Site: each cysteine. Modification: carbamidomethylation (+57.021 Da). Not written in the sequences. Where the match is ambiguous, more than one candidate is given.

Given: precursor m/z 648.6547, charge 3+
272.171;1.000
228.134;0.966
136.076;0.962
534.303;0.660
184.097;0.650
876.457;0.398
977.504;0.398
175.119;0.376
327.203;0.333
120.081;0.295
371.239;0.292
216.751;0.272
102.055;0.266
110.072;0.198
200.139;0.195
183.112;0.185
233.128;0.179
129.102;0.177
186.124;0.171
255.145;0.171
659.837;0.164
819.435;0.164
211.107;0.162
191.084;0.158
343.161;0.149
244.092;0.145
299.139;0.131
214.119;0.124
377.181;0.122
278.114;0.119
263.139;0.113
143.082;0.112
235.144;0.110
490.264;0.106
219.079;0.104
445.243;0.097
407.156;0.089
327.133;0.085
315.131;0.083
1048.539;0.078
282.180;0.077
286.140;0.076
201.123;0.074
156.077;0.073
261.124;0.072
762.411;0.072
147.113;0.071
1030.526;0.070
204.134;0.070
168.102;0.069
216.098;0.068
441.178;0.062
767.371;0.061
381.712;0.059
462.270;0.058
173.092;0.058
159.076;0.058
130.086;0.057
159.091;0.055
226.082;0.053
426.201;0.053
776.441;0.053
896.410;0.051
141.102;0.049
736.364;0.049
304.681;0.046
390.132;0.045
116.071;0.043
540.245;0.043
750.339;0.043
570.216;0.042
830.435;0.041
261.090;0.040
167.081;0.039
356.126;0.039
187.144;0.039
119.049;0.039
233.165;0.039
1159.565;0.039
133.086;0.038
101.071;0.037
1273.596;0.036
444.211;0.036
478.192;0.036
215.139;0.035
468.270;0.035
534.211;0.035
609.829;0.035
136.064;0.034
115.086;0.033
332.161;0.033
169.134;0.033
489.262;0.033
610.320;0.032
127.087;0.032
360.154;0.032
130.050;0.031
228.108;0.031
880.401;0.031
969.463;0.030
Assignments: 175.119 = y1, 272.171 = y2, 371.239 = y3, 186.124 = y3^2+, 534.303 = y4, 762.411 = y5, 381.712 = y5^2+, 819.435 = y6, 876.457 = y7, 977.504 = y8, 1048.539 = y9, 228.134 = b2, 327.203 = b3, 490.264 = b4, 767.371 = b6, 896.410 = b7, 255.145 = y2-NH3, 1030.526 = y9-H2O, 1159.565 = y10-H2O, 211.107 = b2-NH3, 750.339 = b6-NH3, 200.139 = a2, 462.270 = a4, 159.076 = internal TG, 173.092 = internal AT, 214.119 = internal NV, 216.098 = internal TGG, 226.082 = internal NE-H2O, 235.144 = internal VY-CO, 244.092 = internal NE, 263.139 = internal VY, 278.114 = internal YN, 286.140 = internal GK[Succinyl], 299.139 = internal YY-CO, 315.131 = internal NEA, 327.133 = internal YY, 343.161 = internal GGK[Succinyl], 377.181 = internal NVY, 407.156 = internal YNE, 426.201 = internal VYY, 441.178 = internal YYN, 444.211 = internal TGGK[Succinyl], 478.192 = internal YNEA, 540.245 = internal NVYY, 570.216 = internal YYNE, 102.055 = imm(E), 136.076 = imm(Y)
Suggested sequence: INVYYNEATGGK[Succinyl]YVPR - high
Monoisotopic mass: 1942.9425 Da | Error: -0.1 ppm | Intensity explained: 67% | Cleavages seen: 13 of 15 | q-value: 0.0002 | From protein: Tubulin beta-4B chain (Tubb4b, P68372) | Location: 47-62 | Species: Mus musculus | Precursor neutral mass: 1942.942 Da

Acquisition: Organism: Mus musculus. Experimental condition: strain: C57BL/6; material: brain tissue; treatment: sham (saline injection); time: 3 days after surgery; extract: succinyllysine-enriched peptides. Proteolysis: trypsin. Measured on Q Exactive HF (HCD).